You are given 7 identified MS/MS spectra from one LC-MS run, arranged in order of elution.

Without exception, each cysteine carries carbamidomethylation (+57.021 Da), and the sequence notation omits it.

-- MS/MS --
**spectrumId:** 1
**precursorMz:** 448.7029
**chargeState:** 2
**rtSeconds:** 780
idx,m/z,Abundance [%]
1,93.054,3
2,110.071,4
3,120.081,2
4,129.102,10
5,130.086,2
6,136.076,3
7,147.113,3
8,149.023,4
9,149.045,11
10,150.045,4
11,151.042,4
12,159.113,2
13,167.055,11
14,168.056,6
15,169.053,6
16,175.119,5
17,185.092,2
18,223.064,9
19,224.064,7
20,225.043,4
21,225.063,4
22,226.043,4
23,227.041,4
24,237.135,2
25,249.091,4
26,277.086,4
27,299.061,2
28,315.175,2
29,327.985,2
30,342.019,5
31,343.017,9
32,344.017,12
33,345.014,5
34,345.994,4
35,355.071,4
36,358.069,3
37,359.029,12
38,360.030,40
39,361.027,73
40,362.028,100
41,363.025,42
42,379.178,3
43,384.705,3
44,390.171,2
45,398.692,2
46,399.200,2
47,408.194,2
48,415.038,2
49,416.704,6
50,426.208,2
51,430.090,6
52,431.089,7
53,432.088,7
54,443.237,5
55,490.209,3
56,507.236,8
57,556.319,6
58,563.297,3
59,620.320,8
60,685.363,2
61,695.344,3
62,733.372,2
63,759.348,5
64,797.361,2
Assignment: M[+15.9949]ELQM[+15.9949]GR
How sure: fairly confident
Molecular formula: C34H61N11O13S2; Order not shown by the fragments: M1-E2, M5-G6
Ions assigned: 175.119 (y1+); 249.091 (a2+); 277.086 (b2+); 379.178 (y3+); 390.171 (b3+); 416.704 (precursor-CH4SO++); 443.237 (y4-CH4SO+); 490.209 (y4-NH3+); 507.236 (y4+); 556.319 (y5-CH4SO+); 620.320 (y5+); 685.363 (y6-CH4SO+)

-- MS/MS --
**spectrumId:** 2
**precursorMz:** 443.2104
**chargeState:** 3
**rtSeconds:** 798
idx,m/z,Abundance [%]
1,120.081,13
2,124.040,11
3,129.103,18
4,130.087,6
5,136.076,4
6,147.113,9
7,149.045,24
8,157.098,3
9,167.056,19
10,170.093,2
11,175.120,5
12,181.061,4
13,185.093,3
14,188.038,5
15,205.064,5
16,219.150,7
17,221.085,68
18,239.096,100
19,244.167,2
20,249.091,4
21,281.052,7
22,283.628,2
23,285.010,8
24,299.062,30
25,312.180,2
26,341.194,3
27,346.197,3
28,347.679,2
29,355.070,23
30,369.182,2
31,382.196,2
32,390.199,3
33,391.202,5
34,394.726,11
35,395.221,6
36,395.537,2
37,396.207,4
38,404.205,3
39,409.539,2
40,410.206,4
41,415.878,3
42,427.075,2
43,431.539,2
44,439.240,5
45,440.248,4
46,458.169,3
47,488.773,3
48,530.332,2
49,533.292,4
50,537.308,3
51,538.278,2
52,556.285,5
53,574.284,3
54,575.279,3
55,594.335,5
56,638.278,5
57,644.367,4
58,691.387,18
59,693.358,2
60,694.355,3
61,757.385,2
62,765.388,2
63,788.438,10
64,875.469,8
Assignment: GM[+15.9949]TM[+15.9949]SPPGPHGVK
How sure: fairly confident
Molecular formula: C55H90N16O18S2; Taxon: Arabidopsis thaliana; Order not shown by the fragments: G1-M2, T3-M4, P9-V12
Ions assigned: 129.103 (y1-H2O+); 130.087 (y1-NH3+); 147.113 (y1+); 205.064 (b2+); 346.197 (y7++); 394.726 (y8++); 537.308 (y5+); 594.335 (y6+); 691.387 (y7+); 788.438 (y8+); 875.469 (y9+)

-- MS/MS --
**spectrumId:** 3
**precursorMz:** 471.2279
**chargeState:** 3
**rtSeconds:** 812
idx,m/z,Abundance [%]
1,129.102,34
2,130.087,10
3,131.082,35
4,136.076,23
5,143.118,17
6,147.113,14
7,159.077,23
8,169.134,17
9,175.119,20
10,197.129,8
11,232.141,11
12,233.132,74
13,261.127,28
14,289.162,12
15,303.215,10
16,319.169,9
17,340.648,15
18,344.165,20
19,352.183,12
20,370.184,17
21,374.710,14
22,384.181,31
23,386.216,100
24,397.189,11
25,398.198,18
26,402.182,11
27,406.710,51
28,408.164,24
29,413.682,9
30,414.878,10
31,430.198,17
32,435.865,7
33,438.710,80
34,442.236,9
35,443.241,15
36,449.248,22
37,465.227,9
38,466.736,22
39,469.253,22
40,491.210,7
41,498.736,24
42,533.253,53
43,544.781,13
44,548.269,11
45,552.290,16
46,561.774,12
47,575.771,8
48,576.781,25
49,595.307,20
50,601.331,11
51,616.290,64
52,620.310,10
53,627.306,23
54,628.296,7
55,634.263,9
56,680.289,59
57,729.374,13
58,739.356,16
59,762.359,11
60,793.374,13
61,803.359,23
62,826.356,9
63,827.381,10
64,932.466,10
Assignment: SATGVGIM[+15.9949]M[+15.9949]NDRK
How sure: confident
Molecular formula: C55H98N18O21S2; Order not shown by the fragments: S1-A2, G6-I7, M8-D11
Ions assigned: 129.102 (y1-H2O+); 130.087 (y1-NH3+); 131.082 (a2+); 147.113 (y1+); 159.077 (b2+); 303.215 (y2+); 413.682 (y6++); 465.227 (precursor-H2O+++); 466.736 (y8-CH4SO++); 498.736 (y8++); 544.781 (y10-CH4SO++); 548.269 (y9++); 576.781 (y10++); 595.307 (y11-CH4SO++); 627.306 (y11++); 762.359 (y6-CH4SO+); 826.356 (y6+); 932.466 (y8-CH4SO+)

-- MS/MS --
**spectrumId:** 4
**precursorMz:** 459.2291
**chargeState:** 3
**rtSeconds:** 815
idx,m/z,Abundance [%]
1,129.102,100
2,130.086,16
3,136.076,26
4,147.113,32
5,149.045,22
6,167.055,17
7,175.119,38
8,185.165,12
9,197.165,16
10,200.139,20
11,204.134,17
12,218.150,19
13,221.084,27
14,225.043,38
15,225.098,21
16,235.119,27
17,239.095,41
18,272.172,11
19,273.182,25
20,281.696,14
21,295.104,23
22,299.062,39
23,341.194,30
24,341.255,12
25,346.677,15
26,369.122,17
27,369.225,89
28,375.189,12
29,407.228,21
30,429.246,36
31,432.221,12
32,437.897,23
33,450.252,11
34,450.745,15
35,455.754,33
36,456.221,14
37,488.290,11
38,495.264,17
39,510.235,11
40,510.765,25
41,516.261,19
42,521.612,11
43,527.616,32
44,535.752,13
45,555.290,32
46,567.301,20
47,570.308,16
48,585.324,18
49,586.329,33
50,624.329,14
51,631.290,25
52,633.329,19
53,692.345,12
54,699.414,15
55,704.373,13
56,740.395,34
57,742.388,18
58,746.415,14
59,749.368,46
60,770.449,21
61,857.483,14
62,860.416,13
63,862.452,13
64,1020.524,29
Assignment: KIVEQM[+15.9949]DM[+15.9949]PPR
How sure: fairly confident
Molecular formula: C57H98N16O19S2; Order not shown by the fragments: K1-V3, E4-M6
Ions assigned: 175.119 (y1+); 272.172 (y2+); 341.255 (b3+); 369.225 (y3+); 437.897 (precursor-CH4SO+++); 516.261 (y4+); 631.290 (y5+); 860.416 (b7+)

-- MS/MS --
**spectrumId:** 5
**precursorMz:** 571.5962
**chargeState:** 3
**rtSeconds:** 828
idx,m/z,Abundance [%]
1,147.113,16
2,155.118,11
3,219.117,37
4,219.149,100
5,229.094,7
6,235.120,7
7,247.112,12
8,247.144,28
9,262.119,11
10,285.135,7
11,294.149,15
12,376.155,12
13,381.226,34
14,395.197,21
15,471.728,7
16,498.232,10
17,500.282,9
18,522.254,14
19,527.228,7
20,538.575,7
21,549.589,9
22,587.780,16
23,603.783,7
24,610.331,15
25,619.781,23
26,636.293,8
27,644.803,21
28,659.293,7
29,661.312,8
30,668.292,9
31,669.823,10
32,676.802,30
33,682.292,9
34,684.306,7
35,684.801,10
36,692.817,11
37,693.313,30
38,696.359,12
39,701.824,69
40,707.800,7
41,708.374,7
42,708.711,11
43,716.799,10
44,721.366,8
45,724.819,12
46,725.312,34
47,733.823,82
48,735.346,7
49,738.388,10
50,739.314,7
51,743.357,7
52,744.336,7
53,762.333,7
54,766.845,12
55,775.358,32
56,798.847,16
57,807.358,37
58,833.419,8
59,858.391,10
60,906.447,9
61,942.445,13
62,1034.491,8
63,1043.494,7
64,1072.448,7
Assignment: VFNNGM[+15.9949]SNHSTITM[+15.9949]K
How sure: confident
Molecular formula: C70H113N21O25S2; Order not shown by the fragments: G5-M6, S7-N8, S10-I12
Ions assigned: 147.113 (y1+); 219.149 (a2+); 229.094 (int(NN)); 247.144 (b2+); 262.119 (int(FN)); 294.149 (y2+); 395.197 (y3+); 538.575 (y14+++); 587.780 (y11-CH4SO++); 619.781 (y11++); 644.803 (y12-CH4SO++); 668.292 (y12-NH3++); 676.802 (y12++); 696.359 (y6+); 701.824 (y13-CH4SO++); 724.819 (y13-H2O++); 725.312 (y13-NH3++); 733.823 (y13++); 775.358 (y14-CH4SO++); 798.847 (y14-NH3++); 807.358 (y14++); 833.419 (y7+); 1034.491 (y9+)

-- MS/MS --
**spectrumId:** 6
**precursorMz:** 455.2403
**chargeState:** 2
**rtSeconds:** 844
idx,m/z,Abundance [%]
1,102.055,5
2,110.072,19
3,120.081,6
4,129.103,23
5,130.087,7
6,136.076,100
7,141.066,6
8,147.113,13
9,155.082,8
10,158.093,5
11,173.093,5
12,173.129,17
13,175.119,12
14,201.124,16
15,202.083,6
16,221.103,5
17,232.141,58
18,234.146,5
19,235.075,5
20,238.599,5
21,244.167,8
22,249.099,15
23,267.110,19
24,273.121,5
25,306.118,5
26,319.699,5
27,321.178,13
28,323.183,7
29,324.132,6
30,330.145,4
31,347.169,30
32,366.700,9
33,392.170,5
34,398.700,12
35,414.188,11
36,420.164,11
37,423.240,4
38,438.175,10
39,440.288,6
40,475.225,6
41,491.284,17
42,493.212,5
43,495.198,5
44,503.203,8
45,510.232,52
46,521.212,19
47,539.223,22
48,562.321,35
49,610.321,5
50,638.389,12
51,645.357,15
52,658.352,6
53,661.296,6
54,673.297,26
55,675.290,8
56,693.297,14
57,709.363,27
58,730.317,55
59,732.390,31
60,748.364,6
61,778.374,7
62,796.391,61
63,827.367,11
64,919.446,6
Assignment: ISM[+15.9949]AGLSSK
How sure: confident
Molecular formula: C37H68N10O14S; Order not shown by the fragments: G5-L6
Ions assigned: 129.103 (y1-H2O+); 130.087 (y1-NH3+); 147.113 (y1+); 173.129 (a2+); 201.124 (b2+); 234.146 (y2+); 321.178 (y3+); 366.700 (y8-CH4SO++); 398.700 (y8++); 423.240 (precursor-CH4SO++); 491.284 (y5+); 562.321 (y6+); 645.357 (y7-CH4SO+); 709.363 (y7+); 732.390 (y8-CH4SO+); 778.374 (y8-H2O+); 796.391 (y8+)

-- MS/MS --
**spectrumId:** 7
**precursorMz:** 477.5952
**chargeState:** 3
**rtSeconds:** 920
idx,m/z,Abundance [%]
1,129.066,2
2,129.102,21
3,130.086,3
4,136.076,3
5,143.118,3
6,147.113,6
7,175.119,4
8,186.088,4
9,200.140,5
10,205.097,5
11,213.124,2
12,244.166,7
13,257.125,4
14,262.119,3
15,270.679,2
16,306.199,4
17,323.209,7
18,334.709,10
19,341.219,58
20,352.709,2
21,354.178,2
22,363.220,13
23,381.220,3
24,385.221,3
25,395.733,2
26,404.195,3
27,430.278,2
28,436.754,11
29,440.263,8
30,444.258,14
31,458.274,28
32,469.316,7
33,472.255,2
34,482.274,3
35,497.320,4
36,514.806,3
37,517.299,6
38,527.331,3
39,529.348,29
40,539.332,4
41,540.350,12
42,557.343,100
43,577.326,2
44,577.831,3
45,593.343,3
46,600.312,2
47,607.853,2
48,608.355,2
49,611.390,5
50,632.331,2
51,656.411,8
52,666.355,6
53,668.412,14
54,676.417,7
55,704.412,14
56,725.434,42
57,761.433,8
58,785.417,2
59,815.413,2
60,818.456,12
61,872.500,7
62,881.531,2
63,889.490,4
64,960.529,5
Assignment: VCQAVLKDPSVSK
How sure: fairly confident
Molecular formula: C61H107N17O20S; Taxon: Arabidopsis thaliana; Order not shown by the fragments: C2-K7, P9-S12
Ions assigned: 129.102 (y1-H2O+); 130.086 (y1-NH3+); 147.113 (y1+); 517.299 (y5+); 577.326 (y11-H2O++); 577.831 (y11-NH3++); 632.331 (y6+); 666.355 (y12++)

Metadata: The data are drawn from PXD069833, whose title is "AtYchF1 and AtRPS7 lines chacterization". Taxonomy: Arabidopsis thaliana. Label-free proteomics checks whether AtYchF1 (AT1G30580) and AtRPS7 (AT1G48830) overexpression lines of Arabidopsis express the target protein, at the level of specific peptides, compared with their respective knockdown mutant backgrounds. Recorded for this sample: material: whole seedlings; time: 11 days old. Protein digestion was performed with trypsin. Instrument and fragmentation method: Orbitrap Fusion Lumos, HCD.